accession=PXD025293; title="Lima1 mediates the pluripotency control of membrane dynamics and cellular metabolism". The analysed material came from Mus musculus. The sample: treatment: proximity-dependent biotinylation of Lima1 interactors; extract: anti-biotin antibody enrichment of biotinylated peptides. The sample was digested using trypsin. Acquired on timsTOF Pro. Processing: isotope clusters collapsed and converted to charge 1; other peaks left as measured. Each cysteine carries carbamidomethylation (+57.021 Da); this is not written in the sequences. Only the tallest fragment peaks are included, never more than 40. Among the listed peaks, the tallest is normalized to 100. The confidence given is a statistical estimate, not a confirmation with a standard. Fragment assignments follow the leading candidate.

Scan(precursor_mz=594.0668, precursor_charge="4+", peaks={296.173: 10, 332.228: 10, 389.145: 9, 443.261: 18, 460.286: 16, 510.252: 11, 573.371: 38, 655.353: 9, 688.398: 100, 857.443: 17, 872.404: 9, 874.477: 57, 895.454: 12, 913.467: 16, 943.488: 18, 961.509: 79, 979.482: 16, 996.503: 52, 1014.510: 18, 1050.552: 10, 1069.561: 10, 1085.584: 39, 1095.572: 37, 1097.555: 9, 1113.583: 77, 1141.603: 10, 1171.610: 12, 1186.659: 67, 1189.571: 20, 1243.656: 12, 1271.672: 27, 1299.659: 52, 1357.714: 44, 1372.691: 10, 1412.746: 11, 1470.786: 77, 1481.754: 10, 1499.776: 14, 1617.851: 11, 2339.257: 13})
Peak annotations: 332.23 is y3, 460.29 is y4, 573.37 is y5, 688.40 is y6, 874.48 is y7, 961.51 is y8, 913.47 is b8, 1014.51 is b9, 1113.58 is b10, 1299.66 is b11, 1412.75 is b12, 1499.78 is b13, 443.26 is y4-NH3, 857.44 is y7-NH3, 895.45 is b8-H2O, 996.50 is b9-H2O, 1095.57 is b10-H2O, 1481.75 is b13-H2O, 1085.58 is a10, 1271.67 is a11, 389.15 is internal-SWD
Top candidate: KLGWGHFSTVWLSWDIQGKK
ID confidence: near certain
Mods: none | Chemical formula: C114H165N29O27 | Monoisotopic mass: 2372.2430 Da | Intensity explained: 65% | Taxon: Mus musculus